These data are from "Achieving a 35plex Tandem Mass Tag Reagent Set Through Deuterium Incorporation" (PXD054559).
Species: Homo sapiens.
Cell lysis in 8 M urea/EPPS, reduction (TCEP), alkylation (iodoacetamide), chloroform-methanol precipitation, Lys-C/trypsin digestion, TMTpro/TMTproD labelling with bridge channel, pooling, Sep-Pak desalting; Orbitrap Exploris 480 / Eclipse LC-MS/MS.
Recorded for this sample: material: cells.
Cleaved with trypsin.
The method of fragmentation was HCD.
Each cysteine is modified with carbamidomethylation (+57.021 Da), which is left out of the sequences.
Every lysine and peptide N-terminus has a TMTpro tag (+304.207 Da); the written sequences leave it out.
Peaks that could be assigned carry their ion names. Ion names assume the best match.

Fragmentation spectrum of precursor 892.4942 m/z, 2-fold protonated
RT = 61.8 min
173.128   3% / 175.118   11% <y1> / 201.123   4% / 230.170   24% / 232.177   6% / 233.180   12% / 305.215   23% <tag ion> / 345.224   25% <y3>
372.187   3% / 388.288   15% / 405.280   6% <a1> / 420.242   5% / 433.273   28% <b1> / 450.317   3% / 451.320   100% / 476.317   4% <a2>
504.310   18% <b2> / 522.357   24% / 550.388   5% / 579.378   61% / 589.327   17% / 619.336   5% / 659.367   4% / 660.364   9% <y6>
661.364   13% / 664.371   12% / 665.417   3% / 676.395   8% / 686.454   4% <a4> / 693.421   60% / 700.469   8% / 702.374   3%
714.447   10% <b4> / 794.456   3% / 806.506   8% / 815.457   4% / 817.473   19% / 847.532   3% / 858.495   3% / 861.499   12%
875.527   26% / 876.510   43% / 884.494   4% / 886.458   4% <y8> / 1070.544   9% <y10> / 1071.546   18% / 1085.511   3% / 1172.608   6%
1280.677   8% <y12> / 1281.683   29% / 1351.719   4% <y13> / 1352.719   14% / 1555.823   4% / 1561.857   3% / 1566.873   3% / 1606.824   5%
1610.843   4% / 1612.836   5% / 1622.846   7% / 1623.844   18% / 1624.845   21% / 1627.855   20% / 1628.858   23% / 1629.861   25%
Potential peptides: {"QAPLPSPESLDLGR": 0.99}
Modified residues: only the fixed ones; Elemental formula: C72[13C]7H131N19[15N]2O25; Matched intensity: 18%; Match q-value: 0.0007; Source protein: Nuclear factor of activated T-cells, cytoplasmic 3 (NFATC3, Q12968); Protein positions: 1058-1071; Taxon: Homo sapiens; Observed mass: 1782.974 Da; Residues whose order the peaks leave open: P3-L4, P5-S6, P7-E8, S9-D11, L12-G13